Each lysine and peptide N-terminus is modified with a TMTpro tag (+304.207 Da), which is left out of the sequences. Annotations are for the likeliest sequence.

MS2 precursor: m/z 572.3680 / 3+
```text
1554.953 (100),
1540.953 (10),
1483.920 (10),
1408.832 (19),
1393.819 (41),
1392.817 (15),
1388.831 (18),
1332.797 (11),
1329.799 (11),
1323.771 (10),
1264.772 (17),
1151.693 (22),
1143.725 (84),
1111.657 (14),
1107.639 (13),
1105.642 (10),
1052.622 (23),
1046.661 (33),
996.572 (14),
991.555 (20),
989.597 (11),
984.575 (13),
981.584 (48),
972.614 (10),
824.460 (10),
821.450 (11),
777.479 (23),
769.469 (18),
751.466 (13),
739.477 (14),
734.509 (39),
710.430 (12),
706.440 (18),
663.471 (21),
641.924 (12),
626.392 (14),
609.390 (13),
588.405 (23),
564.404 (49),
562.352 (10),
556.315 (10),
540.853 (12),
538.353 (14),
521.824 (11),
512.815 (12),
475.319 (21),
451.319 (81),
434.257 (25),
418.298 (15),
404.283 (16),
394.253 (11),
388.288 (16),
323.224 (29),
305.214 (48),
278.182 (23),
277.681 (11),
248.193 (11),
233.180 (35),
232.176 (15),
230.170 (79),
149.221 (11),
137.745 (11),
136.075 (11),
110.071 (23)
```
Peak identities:
305.214 cleaved tag
434.257 b1
451.319 y1
564.404 y2
663.471 y3
734.509 y4
981.584 b3
1052.622 b4
1151.693 b5
1264.772 b6
Sequence: EKDAVLK (about even); alternatively EKDAVIK (about even)
Precursor neutral mass: 1714.082 Da

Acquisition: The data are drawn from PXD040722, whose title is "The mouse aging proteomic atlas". The sample was sourced from Mus musculus. Experimental condition: strain: C57BL/6J; genotype: wild type; mixed in run: ages 6, 15, 24 and 30 months. Digestion enzyme: trypsin. Instrument for these spectra: Orbitrap Fusion Lumos.